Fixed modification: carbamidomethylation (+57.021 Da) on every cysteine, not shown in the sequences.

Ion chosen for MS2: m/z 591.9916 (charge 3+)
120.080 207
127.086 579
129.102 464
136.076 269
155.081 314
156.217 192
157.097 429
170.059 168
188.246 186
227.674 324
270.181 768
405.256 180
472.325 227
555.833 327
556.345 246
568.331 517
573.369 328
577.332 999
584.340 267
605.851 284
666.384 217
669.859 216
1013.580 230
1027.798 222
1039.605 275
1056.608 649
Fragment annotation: 127.086 = int(GP-CO) | 129.102 = a(2) | 136.076 = Y immonium | 155.081 = int(GP) | 157.097 = b(2) | 270.181 = b(3) | 472.325 = y(4) | 556.345 = y(5)-NH3 | 568.331 = y(11)-H2O²⁺ | 573.369 = y(5) | 577.332 = y(11)²⁺ | 605.851 = y(12)²⁺ | 1039.605 = y(10)-NH3 | 1056.608 = y(10)
Interpretation: GVLMYGPPGTGK(+43.01)TLLAR
Confidence: 30%
Alternatives: none
Observed mass: 1772.953 Da

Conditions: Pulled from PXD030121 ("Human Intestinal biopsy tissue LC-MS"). The biological source of the sample is Homo sapiens. Proteins were cut into peptides with trypsin. Data were collected with HCD fragmentation on Orbitrap Exploris 480.